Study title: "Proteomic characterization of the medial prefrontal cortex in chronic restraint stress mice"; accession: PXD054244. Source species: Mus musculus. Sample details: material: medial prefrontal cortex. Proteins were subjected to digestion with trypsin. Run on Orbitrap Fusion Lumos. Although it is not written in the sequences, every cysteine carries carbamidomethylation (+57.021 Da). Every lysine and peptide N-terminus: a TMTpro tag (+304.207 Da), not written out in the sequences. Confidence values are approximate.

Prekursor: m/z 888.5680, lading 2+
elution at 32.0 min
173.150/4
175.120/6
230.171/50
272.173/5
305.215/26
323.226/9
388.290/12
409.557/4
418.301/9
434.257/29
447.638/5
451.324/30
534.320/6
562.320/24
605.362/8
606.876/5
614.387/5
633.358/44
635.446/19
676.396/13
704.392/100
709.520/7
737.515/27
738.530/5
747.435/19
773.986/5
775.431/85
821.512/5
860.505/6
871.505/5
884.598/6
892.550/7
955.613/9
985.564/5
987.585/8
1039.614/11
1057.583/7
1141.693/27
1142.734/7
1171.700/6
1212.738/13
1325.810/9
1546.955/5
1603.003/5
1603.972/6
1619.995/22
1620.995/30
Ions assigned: 451.324 [y1 +K], 635.446 [y3 +AI], 821.512 [y5 +AD], 892.550 [y6 +A], 1039.614 [y7 +F], 737.515 [b1 +K], 884.598 [b2 +F], 955.613 [b3 +A], 1141.693 [b5 +AD], 1212.738 [b6 +A], 606.876 [b6++], 1325.810 [b7 +I], 709.520 [a1], 305.215 [intact tag]
Shortlist:
  KFAADAIK - near certain, 99%
Chemical formula: C64[13C]21H141N13[15N]6O20 | Error: +4.9 ppm | Share of listed intensity explained: 27% | Cleavages seen: 6 of 7 | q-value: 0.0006 | Protein match: Transaldolase (Taldo1, Q93092) | Protein positions: 314-321